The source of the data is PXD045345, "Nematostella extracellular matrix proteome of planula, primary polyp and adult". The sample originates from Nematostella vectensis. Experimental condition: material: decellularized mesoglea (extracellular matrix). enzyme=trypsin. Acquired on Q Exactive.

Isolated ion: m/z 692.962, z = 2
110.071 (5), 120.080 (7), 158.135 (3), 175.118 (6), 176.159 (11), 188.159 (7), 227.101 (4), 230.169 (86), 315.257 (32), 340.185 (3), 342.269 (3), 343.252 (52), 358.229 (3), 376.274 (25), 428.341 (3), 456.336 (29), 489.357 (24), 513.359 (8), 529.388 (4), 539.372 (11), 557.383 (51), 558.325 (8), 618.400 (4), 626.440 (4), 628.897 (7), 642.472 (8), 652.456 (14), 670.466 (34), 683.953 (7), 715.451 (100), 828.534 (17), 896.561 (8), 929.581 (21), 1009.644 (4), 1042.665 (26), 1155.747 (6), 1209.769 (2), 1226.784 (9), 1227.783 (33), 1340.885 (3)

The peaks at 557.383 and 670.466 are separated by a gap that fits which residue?
Taking the difference yields 113.083, in agreement with leucine or isoleucine (L/I), residue mass 113.084.

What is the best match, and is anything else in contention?
(+229.16)-ILTLPELK(+229.16)
Conf.: 99%
Close rivals: n/a

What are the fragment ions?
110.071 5 none
120.080 7 none
158.135 3 none
175.118 6 none
176.159 11 none
188.159 7 none
227.101 4 PE internal
230.169 86 whole tag
315.257 32 a1
340.185 3 LPE internal
342.269 3 none
343.252 52 b1
358.229 3 y4^2+
376.274 25 y1
428.341 3 a2
456.336 29 b2
489.357 24 y2
513.359 8 none
529.388 4 a3
539.372 11 b3-H2O
557.383 51 b3
558.325 8 none
618.400 4 y3
626.440 4 none
628.897 7 none
642.472 8 a4
652.456 14 b4-H2O
670.466 34 b4
683.953 7 precursor-H2O^2+
715.451 100 y4
828.534 17 y5
896.561 8 b6
929.581 21 y6
1009.644 4 b7
1042.665 26 y7
1155.747 6 none
1209.769 2 none
1226.784 9 none
1227.783 33 none
1340.885 3 none

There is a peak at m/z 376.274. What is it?
m/z 376.274 is labelled y1, which refers to the last residue (K), charge 1+.